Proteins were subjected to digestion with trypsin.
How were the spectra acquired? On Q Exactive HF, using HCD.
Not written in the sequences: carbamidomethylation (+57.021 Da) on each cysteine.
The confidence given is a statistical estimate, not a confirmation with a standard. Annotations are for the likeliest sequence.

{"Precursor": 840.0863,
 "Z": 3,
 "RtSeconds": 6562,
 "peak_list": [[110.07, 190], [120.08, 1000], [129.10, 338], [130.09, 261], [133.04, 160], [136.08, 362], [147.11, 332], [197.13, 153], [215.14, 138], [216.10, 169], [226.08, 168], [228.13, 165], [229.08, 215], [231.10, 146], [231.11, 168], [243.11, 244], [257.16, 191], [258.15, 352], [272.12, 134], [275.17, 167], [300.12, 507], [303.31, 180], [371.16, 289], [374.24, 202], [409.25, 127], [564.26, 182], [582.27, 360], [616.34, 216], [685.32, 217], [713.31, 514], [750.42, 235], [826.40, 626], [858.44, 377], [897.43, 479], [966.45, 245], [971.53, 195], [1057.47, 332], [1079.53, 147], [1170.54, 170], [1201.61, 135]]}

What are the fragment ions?
immonium H = 110.07, immonium F = 120.08, y1-H2O = 129.10, y1-NH3 = 130.09, immonium C(cam) = 133.04, y1 = 147.11, LN internal = 228.13, TE internal = 231.10, NQ internal = 243.11, y2-H2O = 257.16, y2-NH3 = 258.15, y2 = 275.17, y3 = 374.24, b5-H2O = 564.26, b5 = 582.27, y5 = 616.34, a6 = 685.32, b6 = 713.31, b7 = 826.40, y7 = 858.44, b8 = 897.43, y8 = 971.53, b9 = 1057.47, b10 = 1170.54, y10 = 1201.61

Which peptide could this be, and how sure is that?
[Acetyl]-MIASHMIACLFTELNQNQVQK [almost certain]

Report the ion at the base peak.
mz=120.08; ion=immonium F; description=the immonium ion of phenylalanine